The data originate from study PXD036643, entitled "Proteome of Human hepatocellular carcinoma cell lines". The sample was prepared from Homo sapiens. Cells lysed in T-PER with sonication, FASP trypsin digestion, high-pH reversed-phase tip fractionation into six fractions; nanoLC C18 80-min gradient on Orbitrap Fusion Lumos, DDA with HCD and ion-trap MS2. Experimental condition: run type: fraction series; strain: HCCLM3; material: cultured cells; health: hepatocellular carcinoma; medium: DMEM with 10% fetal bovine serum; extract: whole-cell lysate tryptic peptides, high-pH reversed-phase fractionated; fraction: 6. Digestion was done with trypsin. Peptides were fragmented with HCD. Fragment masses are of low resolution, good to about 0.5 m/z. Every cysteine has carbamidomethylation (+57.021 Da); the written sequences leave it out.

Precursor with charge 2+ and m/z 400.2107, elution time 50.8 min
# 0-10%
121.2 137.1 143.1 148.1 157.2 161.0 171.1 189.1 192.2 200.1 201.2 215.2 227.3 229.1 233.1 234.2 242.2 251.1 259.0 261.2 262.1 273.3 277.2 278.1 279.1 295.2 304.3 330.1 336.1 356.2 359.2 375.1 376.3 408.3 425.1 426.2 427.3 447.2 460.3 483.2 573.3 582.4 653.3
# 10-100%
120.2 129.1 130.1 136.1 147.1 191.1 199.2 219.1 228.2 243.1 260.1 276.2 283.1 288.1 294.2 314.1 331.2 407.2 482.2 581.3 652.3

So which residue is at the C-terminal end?
Lysine, K.

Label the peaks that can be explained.
- 129.1: y1-H2O
- 147.1: y1
- 191.1: a2
- 219.1: b2
- 276.2: y2-H2O
- 294.2: y2
- 375.1: b4
- 407.2: y3-H2O
- 408.3: y3-H2O iso1
- 425.1: y3
- 426.2: y3 iso1
- 482.2: y4
- 483.2: y4 iso1
- 581.3: y5
- 582.4: y5 iso1
- 652.3: y6

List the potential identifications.
FAVGMFK (prob. 0.99)